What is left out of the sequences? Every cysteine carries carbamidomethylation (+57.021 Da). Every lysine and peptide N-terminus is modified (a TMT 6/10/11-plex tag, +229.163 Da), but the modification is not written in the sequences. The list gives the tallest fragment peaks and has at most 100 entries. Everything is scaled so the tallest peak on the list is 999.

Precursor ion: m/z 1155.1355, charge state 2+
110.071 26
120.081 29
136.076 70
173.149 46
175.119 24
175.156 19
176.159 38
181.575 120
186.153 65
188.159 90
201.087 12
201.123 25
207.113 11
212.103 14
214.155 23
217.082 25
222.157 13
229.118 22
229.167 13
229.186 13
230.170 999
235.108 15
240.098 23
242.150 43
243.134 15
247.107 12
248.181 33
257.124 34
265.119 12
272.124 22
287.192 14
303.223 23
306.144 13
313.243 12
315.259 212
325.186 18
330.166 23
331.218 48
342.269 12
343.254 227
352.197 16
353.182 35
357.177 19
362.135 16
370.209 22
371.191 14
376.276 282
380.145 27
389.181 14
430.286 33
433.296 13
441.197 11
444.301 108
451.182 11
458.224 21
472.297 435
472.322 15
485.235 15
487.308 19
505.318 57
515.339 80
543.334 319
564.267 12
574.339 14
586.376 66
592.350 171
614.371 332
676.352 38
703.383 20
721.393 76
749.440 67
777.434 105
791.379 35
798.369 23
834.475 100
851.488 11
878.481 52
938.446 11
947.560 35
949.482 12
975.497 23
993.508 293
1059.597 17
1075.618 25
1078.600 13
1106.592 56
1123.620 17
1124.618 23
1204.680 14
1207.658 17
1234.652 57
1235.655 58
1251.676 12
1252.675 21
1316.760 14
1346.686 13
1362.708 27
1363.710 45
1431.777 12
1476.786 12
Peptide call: LEAAYTDLQQILESEK
Estimated probability: 0.99
Mods: only the fixed ones
Precursor error: -0.1 ppm
Intensity explained: 81%
Bond coverage: 15 of 15
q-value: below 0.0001
Observed mass: 2308.256 Da
Interpreted peaks: cleaved tag 230.170 | b2 472.297 | b4 614.371 | b3 543.334 | b7 993.508 | y1 376.276 | b1 343.254 | a1 315.259 | y3 592.350 | a2 444.301 | b5 777.434 | y5 834.475 | a3 515.339 | y4 721.393 | immonium Y 136.076 | a5 749.440 | a4 586.376 | b9 13C 1235.655 | y2 505.318 | b9 1234.652 | b8 1106.592 | b6 878.481 | b10 13C 1363.710 | internal LQ 242.150 | y6 947.560 | internal QQ 257.124 | internal YTD 380.145 | b10 1362.708 | internal TD 217.082 | y7 1075.618 | internal DL-CO 201.123 | internal TDL 330.166 | b7-H2O 975.497 | internal LQ-CO 214.155 | internal LQQ 370.209 | internal EAA 272.124 | internal DL 229.118 | internal TDLQ 458.224 | y4-H2O 703.383 | y2-H2O 487.308 | internal DLQ 357.177 | internal YTD-H2O 362.135 | internal AY 235.108 | internal DLQQ 485.235 | internal LE 243.134 | y9 1316.760 | y3-H2O 574.339 | internal AAY 306.144 | a8 1078.600 | y10 1431.777 | internal YT-H2O 247.107 | internal YT 265.119 | internal EA 201.087 | internal AYTD 451.182 | internal AY-CO 207.113

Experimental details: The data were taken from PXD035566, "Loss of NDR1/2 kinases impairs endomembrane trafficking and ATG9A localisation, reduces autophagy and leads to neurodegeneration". The sample comes from Mus musculus. Enzymatic digestion was performed using trypsin. Fragmentation by HCD; spectra measured on Orbitrap Eclipse.